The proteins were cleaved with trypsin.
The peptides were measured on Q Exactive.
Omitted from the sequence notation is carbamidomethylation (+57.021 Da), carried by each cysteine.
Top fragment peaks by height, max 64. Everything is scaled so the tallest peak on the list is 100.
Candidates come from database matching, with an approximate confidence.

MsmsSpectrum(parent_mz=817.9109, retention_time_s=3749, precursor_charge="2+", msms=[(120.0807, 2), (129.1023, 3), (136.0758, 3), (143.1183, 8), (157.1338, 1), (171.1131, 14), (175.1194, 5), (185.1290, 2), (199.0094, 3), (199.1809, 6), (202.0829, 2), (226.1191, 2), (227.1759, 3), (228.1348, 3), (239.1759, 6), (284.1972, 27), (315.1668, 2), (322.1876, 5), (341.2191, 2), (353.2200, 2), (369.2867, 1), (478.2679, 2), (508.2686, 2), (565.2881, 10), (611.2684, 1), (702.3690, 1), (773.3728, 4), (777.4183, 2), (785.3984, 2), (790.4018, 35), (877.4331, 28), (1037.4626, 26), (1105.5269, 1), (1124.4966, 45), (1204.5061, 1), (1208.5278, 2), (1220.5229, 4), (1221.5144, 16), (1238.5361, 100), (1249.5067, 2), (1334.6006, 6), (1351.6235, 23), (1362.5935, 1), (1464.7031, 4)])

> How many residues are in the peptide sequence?
A total of 14 residues.

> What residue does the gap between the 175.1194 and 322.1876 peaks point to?
Observed difference: 147.0682. Matching residue: phenylalanine (F). Residue mass: 147.0684.

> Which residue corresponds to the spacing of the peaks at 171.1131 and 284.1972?
The gap is 113.0841, which matches leucine or isoleucine (L/I), residue mass 113.0841.

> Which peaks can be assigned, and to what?
120.0807 imm F | 143.1183 a2 | 171.1131 b2 | 175.1194 y1 | 199.1809 int(IL-CO) | 202.0829 int(NS) | 226.1191 int(PQ) | 227.1759 int(IL) | 228.1348 int(IN) | 284.1972 b3 | 315.1668 int(INS) | 322.1876 y2 | 341.2191 int(LIN) | 508.2686 y3 | 565.2881 y4 | 773.3728 y6-NH3 | 790.4018 y6 | 877.4331 y7 | 1037.4626 y8 | 1124.4966 y9 | 1220.5229 y10-H2O | 1221.5144 y10-NH3 | 1238.5361 y10 | 1334.6006 y11-NH3 | 1351.6235 y11 | 1464.7031 y12

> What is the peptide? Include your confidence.
GILINSCSPQGWFR 99%

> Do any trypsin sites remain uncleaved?
Zero.